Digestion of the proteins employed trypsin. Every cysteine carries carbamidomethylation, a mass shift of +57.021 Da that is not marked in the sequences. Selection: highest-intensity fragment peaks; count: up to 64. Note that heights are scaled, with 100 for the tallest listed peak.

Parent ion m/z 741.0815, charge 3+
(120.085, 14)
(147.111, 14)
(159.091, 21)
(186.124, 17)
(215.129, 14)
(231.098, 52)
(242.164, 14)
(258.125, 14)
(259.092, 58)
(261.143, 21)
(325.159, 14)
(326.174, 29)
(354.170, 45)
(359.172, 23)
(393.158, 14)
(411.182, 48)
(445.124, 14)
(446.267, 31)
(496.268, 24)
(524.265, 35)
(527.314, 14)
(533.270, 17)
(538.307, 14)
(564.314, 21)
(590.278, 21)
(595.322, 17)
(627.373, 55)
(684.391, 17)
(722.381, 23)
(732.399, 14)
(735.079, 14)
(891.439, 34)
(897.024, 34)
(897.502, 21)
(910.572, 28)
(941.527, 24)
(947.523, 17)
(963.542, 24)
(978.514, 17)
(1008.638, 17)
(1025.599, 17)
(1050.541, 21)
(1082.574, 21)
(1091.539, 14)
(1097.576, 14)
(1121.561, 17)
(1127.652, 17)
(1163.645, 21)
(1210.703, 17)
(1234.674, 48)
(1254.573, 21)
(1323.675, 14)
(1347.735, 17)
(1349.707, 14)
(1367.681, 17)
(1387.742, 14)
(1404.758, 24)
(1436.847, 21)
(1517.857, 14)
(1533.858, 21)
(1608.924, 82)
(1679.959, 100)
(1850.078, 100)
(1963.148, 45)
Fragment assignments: y1 +K (147.111) | y8 (941.527) | y10 +LR (1210.703) | y14 (1608.924) | y15 +A (1679.959) | y16++ +L (897.024) | y17 +G (1850.078) | y18 +L (1963.148) | b2 +EE (259.092) | y3-NH3++ (215.129) | b3-H2O (354.170) | b4-H2O (411.182) | b5-H2O (524.265) | a2 (231.098) | p-H2O+++ (735.079) | immonium W (159.091)
First choice: EELGLAGDLILRPNNGIWIK, secure, 99%
Modified residues: none | Molecular formula: C101H165N27O29 | Calculated monoisotopic mass: 2220.2267 Da | Mass error: -1.8 ppm | Explained intensity: 42% | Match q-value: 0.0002 | Order not fixed by the main ion series: G7-I10, L11-R12, P13-I19